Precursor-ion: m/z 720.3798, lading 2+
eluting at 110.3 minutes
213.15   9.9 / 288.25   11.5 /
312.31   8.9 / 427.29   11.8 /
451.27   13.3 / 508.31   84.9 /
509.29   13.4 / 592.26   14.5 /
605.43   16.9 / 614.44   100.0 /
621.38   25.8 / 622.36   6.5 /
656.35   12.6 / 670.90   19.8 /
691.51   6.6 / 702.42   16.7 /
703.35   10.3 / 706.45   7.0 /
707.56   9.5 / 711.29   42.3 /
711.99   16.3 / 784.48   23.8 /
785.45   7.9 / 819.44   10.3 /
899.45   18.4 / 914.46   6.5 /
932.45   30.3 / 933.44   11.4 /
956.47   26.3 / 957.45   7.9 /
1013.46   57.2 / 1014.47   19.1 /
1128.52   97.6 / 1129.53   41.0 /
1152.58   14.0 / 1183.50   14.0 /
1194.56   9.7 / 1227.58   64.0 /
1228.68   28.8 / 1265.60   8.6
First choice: VLVDGGDYIGYLR [confident]
Mods: none
Formula: C66H102N16O20
Mass error: -0.4 ppm
Share of listed intensity explained: 89%
Backbone bonds with an ion: 12 of 12
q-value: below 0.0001
Measured neutral mass: 1438.745 Da
Fragment ions: 288.25 -> y2 +LR | 451.27 -> y3 +Y | 508.31 -> y4 +G | 621.38 -> y5 +I | 784.48 -> y6 +Y | 899.45 -> y7 +D | 956.47 -> y8 +G | 1013.46 -> y9 +G | 1128.52 -> y10 +D | 1227.58 -> y11 +V | 614.44 -> y11^2+ | 670.90 -> y12^2+ +L | 213.15 -> b2 +VL | 312.31 -> b3 +V | 427.29 -> b4 +D | 656.35 -> b7 +GGD | 819.44 -> b8 +Y | 932.45 -> b9 +I | 1152.58 -> b11 +GY | 1265.60 -> b12 +L | 605.43 -> y11-H2O^2+ | 914.46 -> b9-H2O | 711.29 -> parent-H2O^2+ | 509.29 -> y4 isotope | 622.36 -> y5 isotope | 785.45 -> y6 isotope | 933.44 -> b9 isotope | 957.45 -> y8 isotope | 1014.47 -> y9 isotope | 1129.53 -> y10 isotope | 1228.68 -> y11 isotope

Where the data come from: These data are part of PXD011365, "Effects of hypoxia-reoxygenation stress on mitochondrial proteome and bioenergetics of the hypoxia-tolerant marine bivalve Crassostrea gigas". Sampled organism(s): Magallana gigas. Enzyme: trypsin. Fragmentation was carried out by CID. The fragment scans are low resolution (about ±0.5 m/z).